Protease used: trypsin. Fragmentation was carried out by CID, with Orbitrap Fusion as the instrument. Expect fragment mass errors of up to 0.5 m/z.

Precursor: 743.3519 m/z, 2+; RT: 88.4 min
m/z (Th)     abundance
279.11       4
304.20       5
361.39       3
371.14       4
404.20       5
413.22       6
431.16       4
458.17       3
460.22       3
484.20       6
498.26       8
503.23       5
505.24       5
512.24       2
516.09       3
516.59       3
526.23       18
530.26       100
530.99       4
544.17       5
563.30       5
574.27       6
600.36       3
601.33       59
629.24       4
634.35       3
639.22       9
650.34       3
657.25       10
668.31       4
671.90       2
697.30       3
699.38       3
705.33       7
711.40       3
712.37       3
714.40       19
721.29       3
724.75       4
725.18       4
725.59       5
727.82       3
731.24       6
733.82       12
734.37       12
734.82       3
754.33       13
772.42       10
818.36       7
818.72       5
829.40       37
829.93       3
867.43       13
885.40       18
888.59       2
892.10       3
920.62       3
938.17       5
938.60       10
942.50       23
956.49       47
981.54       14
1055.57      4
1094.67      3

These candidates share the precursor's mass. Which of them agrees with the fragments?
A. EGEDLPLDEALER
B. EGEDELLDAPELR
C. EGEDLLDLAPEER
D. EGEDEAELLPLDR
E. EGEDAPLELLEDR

C, sequence EGEDLLDLAPEER. Totals of matched b and y ions: 7 for A, 3 for B, 14 for C, 3 for D and 4 for E.

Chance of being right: 0.99
Fragment annotation: y4 at 530.26, y5 at 601.33, b9 at 956.49, y7 at 829.40, y8 at 942.50, y6 at 714.40, b8 at 885.40, b5-H2O at 526.23, b8-H2O at 867.43, b7-H2O at 754.33, p-H2O++ at 734.37, b6 at 657.25, b7 at 772.42, b9-H2O at 938.60, b6-H2O at 639.22, b4-H2O at 413.22, y2 at 304.20, b5 at 544.17, y9 at 1055.57, b4 at 431.16, y11++ at 650.34, y4-H2O at 512.24